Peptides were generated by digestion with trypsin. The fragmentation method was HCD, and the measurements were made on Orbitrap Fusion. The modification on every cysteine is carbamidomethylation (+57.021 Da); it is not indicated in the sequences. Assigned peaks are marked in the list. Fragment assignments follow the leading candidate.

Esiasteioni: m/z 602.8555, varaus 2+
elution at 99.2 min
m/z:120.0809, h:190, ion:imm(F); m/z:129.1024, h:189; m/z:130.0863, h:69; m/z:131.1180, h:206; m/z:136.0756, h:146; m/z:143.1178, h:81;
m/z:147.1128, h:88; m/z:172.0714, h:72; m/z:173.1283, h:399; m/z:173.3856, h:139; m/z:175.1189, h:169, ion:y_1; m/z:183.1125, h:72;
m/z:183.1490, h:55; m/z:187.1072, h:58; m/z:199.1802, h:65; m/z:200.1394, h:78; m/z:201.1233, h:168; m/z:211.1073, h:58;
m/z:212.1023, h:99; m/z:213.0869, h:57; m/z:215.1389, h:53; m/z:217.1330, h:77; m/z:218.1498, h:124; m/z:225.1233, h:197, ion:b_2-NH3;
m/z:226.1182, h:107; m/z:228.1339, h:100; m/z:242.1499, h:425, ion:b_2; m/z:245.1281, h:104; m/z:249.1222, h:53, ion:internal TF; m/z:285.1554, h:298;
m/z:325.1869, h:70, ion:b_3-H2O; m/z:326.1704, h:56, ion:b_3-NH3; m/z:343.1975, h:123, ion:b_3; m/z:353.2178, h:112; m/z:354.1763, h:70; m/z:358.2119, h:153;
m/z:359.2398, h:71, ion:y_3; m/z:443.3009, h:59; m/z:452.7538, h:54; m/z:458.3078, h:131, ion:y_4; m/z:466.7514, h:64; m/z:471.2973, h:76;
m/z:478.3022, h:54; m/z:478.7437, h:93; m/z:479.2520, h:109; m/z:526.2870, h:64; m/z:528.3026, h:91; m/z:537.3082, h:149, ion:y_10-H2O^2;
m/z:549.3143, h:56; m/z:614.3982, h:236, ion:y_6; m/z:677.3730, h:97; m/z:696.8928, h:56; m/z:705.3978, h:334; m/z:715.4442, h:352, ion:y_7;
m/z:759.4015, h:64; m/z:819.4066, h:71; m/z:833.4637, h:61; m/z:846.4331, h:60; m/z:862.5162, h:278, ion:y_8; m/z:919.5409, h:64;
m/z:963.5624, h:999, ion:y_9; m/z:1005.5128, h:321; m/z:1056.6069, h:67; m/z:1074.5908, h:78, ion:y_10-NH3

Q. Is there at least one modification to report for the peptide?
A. No, there is none to report.

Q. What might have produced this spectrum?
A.
* IQTFTGVVIAR (near certain)

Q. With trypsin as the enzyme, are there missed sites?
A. No missed cleavages.